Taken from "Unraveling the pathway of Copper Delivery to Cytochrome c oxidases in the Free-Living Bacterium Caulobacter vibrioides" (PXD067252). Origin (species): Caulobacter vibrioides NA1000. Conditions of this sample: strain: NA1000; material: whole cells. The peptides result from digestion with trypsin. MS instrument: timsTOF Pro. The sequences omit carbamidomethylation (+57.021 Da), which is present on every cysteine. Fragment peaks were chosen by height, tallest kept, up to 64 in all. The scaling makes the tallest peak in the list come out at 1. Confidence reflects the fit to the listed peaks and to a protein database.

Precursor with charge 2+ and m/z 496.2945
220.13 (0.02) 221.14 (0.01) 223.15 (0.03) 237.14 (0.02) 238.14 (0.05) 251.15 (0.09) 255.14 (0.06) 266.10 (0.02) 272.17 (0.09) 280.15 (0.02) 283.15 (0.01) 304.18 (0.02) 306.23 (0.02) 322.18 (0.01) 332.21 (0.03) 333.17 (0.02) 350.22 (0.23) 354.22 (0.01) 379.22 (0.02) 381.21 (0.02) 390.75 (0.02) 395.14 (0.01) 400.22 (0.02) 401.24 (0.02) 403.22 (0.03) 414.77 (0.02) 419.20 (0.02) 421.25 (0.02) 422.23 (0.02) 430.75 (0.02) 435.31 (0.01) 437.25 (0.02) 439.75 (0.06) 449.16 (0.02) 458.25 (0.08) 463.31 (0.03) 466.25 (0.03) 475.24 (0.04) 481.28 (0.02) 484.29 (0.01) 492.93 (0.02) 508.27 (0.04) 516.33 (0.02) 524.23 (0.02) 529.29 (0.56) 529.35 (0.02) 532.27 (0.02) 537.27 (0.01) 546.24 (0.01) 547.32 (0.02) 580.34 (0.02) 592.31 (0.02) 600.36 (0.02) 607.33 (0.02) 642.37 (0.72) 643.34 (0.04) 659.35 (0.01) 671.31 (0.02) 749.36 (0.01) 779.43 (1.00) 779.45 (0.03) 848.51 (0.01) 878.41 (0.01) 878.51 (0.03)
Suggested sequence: IVHLAWPR
Chance of being right: 99%
Monoisotopic mass: 990.5763 Da
Cleavages seen: 6 of 7
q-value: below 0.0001
Source protein: Hot dog superfamily thioesterase (CCNA_00361, A0A0H3C3E4)
Protein's organism: Caulobacter vibrioides
Observed mass: 990.574 Da
Order not fixed by the main ion series: P7-R8
Identified fragments:
  223.15 HL-28 internal
  251.15 HL internal
  255.14 y2-17
  272.17 y2
  332.21 b3-18
  350.22 b3
  421.25 VHLA internal
  439.75 y7(2+)
  458.25 y3
  463.31 b4
  508.27 HLAW internal
  516.33 b5-18
  529.29 y4
  642.37 y5
  779.43 y6